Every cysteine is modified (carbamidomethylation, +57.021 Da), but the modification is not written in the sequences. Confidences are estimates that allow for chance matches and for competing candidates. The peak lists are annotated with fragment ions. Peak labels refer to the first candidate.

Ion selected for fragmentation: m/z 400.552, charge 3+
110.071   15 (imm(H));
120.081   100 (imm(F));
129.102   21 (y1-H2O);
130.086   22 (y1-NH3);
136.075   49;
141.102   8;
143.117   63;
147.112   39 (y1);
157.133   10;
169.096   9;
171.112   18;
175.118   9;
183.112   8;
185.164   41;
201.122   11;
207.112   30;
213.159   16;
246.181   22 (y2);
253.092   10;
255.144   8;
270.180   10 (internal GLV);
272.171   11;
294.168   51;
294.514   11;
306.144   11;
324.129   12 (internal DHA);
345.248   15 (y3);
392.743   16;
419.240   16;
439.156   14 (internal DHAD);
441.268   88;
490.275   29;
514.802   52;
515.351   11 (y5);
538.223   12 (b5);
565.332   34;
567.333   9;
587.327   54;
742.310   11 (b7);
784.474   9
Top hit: VDHADFGLVVK (confidence 99%)
PTMs: none
Formula: C55H86N14O16
Source protein: Mucin-5AC-like (LOC116293413, A0A6P8HLS4)
Neutral mass: 1198.634 Da
Peptide ends: one end was not made by the enzyme
Stretches of unproven order: V1-D5

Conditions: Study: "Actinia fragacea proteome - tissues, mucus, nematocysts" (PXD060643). Derived from Actinia fragacea. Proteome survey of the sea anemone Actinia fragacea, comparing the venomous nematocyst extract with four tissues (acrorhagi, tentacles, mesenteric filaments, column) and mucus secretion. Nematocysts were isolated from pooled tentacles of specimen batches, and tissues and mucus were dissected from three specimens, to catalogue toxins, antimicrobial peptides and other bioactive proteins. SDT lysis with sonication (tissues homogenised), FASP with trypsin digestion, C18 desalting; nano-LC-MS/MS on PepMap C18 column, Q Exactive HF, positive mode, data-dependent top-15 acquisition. Sample details: extract: SDT buffer protein extract, trypsin digest. Protease used: trypsin. Measured on Q Exactive HF.